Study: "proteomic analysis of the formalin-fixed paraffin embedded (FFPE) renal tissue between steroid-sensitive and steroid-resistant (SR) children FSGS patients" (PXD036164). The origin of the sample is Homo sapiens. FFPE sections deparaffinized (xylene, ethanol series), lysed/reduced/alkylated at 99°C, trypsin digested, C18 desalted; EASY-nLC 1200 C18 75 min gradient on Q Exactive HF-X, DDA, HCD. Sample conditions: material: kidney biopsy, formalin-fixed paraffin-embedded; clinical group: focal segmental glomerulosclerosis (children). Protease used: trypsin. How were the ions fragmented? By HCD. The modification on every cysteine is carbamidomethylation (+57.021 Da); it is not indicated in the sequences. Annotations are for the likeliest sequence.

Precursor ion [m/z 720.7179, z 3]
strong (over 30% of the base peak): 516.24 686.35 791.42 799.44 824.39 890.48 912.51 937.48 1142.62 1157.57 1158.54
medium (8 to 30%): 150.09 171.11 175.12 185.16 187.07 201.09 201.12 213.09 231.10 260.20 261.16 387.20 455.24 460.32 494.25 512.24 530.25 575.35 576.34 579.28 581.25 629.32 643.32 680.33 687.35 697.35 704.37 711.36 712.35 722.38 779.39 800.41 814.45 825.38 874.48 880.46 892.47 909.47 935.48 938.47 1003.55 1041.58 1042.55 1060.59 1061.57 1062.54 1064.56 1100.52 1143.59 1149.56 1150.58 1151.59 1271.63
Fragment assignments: {"y_2": 260.20, "y_4": 460.32, "y_5": 575.35, "b_12++": 579.28, "y_6-NH3": 687.35, "y_6": 704.37, "y_7": 791.42, "b_9": 824.39, "y_8": 890.48, "b_10": 937.48, "y_9": 1003.55, "y_10": 1060.59, "b_11": 1100.52, "b_12": 1157.57}
Candidate: VGSHITGGDIYGIVSEN(deam)SLIK
Confidence: high
Modifications: deamidation on N17 | Formula: C95H154N24O33 | Calculated mass: 2159.1110 Da | Error: +9.6 ppm | Matched intensity: 32% | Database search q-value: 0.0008 | Species: Homo sapiens | Measured neutral mass: 2159.132 Da